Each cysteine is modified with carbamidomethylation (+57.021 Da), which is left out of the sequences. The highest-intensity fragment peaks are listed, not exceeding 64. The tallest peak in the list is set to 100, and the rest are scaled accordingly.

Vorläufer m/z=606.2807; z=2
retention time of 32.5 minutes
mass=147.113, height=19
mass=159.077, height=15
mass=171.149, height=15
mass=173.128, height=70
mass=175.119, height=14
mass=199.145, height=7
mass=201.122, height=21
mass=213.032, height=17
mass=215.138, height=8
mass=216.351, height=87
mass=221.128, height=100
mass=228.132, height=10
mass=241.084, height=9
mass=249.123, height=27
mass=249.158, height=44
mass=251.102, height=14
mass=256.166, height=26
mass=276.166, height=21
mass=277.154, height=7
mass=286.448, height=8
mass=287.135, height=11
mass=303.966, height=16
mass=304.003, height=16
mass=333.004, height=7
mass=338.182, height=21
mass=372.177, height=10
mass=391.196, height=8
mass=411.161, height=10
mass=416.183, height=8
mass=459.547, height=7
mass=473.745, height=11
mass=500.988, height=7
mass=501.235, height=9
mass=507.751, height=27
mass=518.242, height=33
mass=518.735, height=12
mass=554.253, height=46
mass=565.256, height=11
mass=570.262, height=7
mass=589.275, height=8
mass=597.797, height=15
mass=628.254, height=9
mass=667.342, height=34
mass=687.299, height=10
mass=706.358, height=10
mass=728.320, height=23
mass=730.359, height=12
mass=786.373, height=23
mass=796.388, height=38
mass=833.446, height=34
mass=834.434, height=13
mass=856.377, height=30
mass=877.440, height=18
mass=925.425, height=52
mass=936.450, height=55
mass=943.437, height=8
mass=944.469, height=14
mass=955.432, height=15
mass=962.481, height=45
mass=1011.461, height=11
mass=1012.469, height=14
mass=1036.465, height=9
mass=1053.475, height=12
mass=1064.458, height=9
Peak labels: 159.077 is b_2; 175.119 is y_1; 287.135 is b_3; 338.182 is y_2; 372.177 is EEI internal; 416.183 is b_4; 518.242 is y_8-H2O++; 518.735 is y_8-NH3++; 554.253 is y_4; 667.342 is y_5; 728.320 is b_7-NH3; 796.388 is y_6; 856.377 is b_8-H2O; 925.425 is y_7; 1036.465 is y_8-NH3; 1053.475 is y_8
Assignment: SAQEEISEYR, probability 0.99
Mods: none
Theoretical neutral mass: 1210.5466 Da
Mass error: +0.2 ppm
Explained intensity: 27%
Backbone bonds with an ion: 7 of 9
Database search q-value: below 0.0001
From protein: Neurofilament heavy polypeptide (NEFH, A0AAA9TL86)
Taxon: Bos taurus
Precursor neutral mass: 1210.547 Da
Stretches of unproven order: S1-A2, S7-E8

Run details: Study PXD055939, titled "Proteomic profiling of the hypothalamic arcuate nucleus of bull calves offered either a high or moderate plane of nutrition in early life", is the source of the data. The sample derives from Bos taurus. Protein digestion was performed with trypsin. These are HCD spectra acquired on Q Exactive HF.